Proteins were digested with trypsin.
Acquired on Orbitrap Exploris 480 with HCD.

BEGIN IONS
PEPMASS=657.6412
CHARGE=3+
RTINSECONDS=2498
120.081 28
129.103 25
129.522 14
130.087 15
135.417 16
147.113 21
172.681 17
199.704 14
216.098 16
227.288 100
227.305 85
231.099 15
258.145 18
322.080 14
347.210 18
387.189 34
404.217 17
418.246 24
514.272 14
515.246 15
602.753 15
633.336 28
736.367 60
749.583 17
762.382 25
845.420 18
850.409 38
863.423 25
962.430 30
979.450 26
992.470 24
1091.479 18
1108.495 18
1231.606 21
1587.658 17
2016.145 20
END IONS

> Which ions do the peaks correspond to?
120.081 immonium F | 129.103 y1-H2O | 130.087 y1-NH3 | 147.113 y1 | 216.098 int. SQ | 231.099 int. ET | 258.145 y2-H2O | 347.210 b3 | 387.189 y3-NH3 | 404.217 y3 | 418.246 b4 | 515.246 y4-NH3 | 633.336 b6 | 736.367 y6 | 762.382 b7 | 845.420 b8-H2O | 850.409 y7 | 863.423 b8 | 962.430 y8-NH3 | 979.450 y8 | 992.470 b9 | 1091.479 y9-NH3 | 1108.495 y9

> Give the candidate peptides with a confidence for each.
KFAASQETEENGFQQEK
Certainty: 0.99

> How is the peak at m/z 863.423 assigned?
The signal at m/z 863.423 corresponds to b8, namely the first 8 residues (KFAASQET), charge 1+.